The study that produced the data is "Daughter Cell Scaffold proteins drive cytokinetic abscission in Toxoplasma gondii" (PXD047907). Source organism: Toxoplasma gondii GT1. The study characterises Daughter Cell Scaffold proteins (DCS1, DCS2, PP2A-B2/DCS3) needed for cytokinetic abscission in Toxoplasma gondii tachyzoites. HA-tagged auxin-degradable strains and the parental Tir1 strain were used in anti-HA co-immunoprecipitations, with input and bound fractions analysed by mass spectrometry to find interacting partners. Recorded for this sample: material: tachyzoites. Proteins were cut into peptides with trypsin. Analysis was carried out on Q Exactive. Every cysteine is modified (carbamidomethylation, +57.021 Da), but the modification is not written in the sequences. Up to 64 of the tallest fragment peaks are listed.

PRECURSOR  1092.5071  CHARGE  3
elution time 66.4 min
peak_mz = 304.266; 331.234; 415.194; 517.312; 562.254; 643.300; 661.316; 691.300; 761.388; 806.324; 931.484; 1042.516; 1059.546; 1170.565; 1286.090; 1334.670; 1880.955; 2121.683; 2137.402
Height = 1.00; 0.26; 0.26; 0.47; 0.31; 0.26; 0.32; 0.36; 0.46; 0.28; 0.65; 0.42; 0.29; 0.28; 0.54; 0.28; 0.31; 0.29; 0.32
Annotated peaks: y3 +LAK (331.234), y4 +W (517.312), y6 +DE (761.388), y8 +GL (931.484), y9 +Q (1059.546), y11 +FQ (1334.670), y9-NH3 (1042.516), y10-NH3 (1170.565), int. YPGP (415.194)
Leading candidate: ESLNVYPGPYFEDLDDSFQQGLDEWLAK
Estimated confidence: 0.60